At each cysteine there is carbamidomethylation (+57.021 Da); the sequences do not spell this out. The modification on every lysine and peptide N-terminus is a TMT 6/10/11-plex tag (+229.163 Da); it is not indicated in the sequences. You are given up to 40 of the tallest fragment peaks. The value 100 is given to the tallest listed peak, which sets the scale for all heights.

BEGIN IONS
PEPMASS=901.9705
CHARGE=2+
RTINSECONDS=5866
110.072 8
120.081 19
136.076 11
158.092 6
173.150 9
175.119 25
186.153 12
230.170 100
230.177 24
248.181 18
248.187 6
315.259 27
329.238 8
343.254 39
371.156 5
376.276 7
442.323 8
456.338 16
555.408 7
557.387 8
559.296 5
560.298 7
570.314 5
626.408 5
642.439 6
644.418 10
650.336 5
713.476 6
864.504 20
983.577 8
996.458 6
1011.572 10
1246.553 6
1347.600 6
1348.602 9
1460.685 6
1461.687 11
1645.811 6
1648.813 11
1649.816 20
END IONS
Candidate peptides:
#1 LLTSYGFIQCSER [very strong, 99%]
Mods: only the fixed ones
Intensity explained: 65%
Bonds covered: 8 of 12
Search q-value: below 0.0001
Observed mass: 1801.926 Da
Annotation: 175.12 is y1+ | 996.46 is y8+ | 1246.55 is y10+ | 1347.60 is y11+ | 1460.69 is y12+ | 343.25 is b1+ | 456.34 is b2+ | 557.39 is b3+ | 644.42 is b4+ | 864.50 is b6+ | 1011.57 is b7+ | 158.09 is y1-NH3+ | 626.41 is b4-H2O+ | 315.26 is a1+ | 983.58 is a7+ | 120.08 is imm. F | 136.08 is imm. Y | 230.17 is tag ion | 1348.60 is y11+ M+1 | 1461.69 is y12+ M+1

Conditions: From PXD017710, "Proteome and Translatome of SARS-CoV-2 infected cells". The sample was sourced from Homo sapiens. Sample details: run type: fraction series; material: cells; fraction: 6. Protein cleavage by trypsin. Mass spectrometer Q Exactive HF, fragmentation HCD.